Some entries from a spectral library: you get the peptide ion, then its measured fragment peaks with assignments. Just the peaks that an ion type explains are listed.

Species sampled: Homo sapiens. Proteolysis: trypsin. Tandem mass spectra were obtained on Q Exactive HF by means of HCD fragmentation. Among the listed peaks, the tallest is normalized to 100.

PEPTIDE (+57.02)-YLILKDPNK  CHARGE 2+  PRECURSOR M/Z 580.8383
84.08 ... 21 (immonium K-NH3); 86.10 ... 37 (immonium L/I); 129.10 ... 52 (y(1)-H2O+); 130.09 ... 8 (y(1)-NH3+)
136.08 ... 16 (immonium Y); 147.11 ... 10 (y(1)+); 193.10 ... 100 (a(1)+); 212.10 ... 11 (internal PN)
244.13 ... 5 (y(2)-NH3+); 261.16 ... 12 (y(2)+); 306.18 ... 84 (a(2)+); 334.18 ... 26 (b(2)+)
341.18 ... 7 (y(3)-NH3+); 358.21 ... 56 (y(3)+); 447.26 ... 10 (b(3)+); 470.30 ... 10 (internal ILKD)
473.24 ... 10 (y(4)+); 601.33 ... 9 (y(5)+); 714.41 ... 11 (y(6)+); 803.47 ... 6 (b(6)+)
827.50 ... 26 (y(7)+); 940.58 ... 6 (y(8)+)
Confidence in the match: high